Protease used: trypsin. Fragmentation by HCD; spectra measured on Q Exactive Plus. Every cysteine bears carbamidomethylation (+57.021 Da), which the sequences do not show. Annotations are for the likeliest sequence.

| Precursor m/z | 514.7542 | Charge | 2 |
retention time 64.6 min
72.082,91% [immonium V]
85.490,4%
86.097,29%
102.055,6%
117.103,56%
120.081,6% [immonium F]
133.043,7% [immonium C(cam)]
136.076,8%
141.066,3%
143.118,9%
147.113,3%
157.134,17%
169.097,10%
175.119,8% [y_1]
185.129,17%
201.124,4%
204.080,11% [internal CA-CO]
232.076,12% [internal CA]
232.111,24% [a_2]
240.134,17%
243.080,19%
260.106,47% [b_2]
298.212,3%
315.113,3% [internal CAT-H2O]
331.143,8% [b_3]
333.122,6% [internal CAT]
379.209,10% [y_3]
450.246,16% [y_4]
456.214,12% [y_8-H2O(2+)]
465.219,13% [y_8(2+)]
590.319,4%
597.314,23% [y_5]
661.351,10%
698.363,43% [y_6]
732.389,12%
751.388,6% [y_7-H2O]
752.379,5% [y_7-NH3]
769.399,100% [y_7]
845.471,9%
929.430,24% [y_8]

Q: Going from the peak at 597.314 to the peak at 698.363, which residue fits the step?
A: The step is 101.049; threonine (T) has residue mass 101.048 and matches it.

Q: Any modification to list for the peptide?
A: No, there is none to report.

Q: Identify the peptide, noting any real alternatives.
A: VCATFAGFR
Conf.: confident

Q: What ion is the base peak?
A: m/z 769.399 is due to y_7, that is, the last 7 residues (ATFAGFR), charge 1+.

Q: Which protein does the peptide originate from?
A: Uncharacterized protein (WBGene00113968, A0A2A6BKQ8, Pristionchus pacificus), residues 115 to 123.

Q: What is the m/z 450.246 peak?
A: At m/z 450.246 the ion is y_4, which denotes the last 4 residues (AGFR), charge 1+.

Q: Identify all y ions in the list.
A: y1, y3, y4, y5, y6, y7 and y8.